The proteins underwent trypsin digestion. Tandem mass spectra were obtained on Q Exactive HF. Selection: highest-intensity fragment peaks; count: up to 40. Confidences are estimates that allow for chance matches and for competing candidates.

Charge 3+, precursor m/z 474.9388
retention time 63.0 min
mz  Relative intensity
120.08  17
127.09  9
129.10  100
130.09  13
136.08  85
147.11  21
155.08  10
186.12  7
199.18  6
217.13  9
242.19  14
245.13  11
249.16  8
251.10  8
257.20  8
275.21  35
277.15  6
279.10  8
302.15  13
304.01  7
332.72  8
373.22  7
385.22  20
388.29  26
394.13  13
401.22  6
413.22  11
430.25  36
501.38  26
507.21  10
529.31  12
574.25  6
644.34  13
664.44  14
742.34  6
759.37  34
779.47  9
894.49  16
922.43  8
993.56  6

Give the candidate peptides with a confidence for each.
KGPFVDDYLIKK (99%)

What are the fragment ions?
y1 at 147.11, y2 at 275.21, y3 at 388.29, y4 at 501.38, y5 at 664.44, y5^2 at 332.72, y6 at 779.47, y7 at 894.49, y8 at 993.56, b2 at 186.12, b4 at 430.25, b5 at 529.31, b6 at 644.34, b7 at 759.37, b8 at 922.43, y1-H2O at 129.10, y1-NH3 at 130.09, y2-H2O at 257.20, b4-NH3 at 413.22, b7-NH3 at 742.34, internal-GP-CO at 127.09, internal-GP at 155.08, internal-PF-CO at 217.13, internal-IK at 242.19, internal-PF at 245.13, internal-YL-CO at 249.16, internal-DY-CO at 251.10, internal-YL at 277.15, internal-DY at 279.10, internal-GPF at 302.15, internal-DDY at 394.13, internal-GPFV at 401.22, internal-DDYL at 507.21, internal-PFVDD at 574.25, imm. F at 120.08, imm. Y at 136.08

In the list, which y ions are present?
y1, y2, y3, y4, y5, y6, y7 and y8.

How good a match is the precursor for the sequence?
The calculated m/z comes out at 474.9379, for an error of +1.9 ppm.

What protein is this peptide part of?
Small ribosomal subunit protein uS19 (rpsS, A0AAI8MMW0), residues 7 to 18.

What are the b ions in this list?
b2, b4, b5, b6, b7 and b8.